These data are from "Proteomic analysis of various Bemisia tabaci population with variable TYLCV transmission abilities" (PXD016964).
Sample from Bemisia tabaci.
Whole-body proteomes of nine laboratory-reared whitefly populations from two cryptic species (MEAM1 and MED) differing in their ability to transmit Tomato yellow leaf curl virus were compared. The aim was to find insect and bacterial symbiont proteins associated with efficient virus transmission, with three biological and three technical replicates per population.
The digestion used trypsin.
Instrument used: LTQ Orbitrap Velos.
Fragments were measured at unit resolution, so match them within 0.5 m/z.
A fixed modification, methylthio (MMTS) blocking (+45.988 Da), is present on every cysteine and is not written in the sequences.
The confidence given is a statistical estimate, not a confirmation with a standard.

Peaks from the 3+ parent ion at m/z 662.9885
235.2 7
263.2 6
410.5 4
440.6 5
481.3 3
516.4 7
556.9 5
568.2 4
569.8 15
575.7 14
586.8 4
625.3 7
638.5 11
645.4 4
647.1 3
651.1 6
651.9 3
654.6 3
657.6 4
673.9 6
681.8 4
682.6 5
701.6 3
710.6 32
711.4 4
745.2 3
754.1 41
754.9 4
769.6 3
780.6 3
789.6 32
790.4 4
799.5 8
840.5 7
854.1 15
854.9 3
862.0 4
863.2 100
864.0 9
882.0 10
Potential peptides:
#1 CIFASGSPFPPVEYNGKK (fairly high)
Mods: only the fixed ones
Theoretical neutral mass: 1985.9379 Da
Error: +2.9 ppm
Share of listed intensity explained: 69%
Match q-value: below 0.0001
Neutral mass: 1985.944 Da
Order not fixed by the main ion series: C1-I2, G6-S7, P8-F9, P10-K18
Ions assigned: y9^2+ 516.4, y11^2+ 638.5, y13^2+ 710.6, y14^2+ 754.1, y15^2+ 789.6, y16^2+ 863.2, b2 263.2, b4 481.3, b5 568.2, y16-18^2+ 854.1, y16-18^3+ 569.8, a2 235.2, b11^2+ or y16^3+ 575.7